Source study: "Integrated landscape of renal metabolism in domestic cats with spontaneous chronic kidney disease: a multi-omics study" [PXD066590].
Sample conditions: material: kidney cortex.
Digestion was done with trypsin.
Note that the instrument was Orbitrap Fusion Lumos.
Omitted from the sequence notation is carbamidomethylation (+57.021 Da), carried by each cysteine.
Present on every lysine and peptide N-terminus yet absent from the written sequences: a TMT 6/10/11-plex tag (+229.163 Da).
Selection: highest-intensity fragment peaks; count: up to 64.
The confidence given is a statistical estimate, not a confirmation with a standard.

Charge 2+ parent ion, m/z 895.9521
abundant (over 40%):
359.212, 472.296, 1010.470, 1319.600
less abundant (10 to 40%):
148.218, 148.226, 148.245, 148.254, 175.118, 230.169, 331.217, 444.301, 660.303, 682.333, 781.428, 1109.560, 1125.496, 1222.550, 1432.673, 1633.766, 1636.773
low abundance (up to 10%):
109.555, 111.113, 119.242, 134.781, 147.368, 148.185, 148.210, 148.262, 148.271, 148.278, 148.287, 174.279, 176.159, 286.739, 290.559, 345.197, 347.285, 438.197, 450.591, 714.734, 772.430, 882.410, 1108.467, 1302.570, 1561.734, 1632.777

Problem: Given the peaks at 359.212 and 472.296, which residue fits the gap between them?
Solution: Gap: 113.084 | Match: leucine or isoleucine (L/I) | Residue mass: 113.084

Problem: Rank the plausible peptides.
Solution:
1. ELPPDQAEYCIAR, 0.99

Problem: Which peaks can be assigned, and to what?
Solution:
y1: 175.118
intact tag: 230.169
a1: 331.217
b1: 359.212
internal-PPDQ: 438.197
a2: 444.301
b2: 472.296
y11^2+: 660.303
y5: 682.333
b5: 781.428
y7: 882.410
y8: 1010.470
y9-NH3: 1108.467
b8: 1109.560
y9: 1125.496
y10: 1222.550
y11-NH3: 1302.570
y11: 1319.600

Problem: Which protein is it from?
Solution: Actinin alpha 4 (ACTN4, A0ABI8AA22), residues 983 to 995 (not unique: other genes encoding it, 1).

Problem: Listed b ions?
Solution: b1, b2, b5 and b8.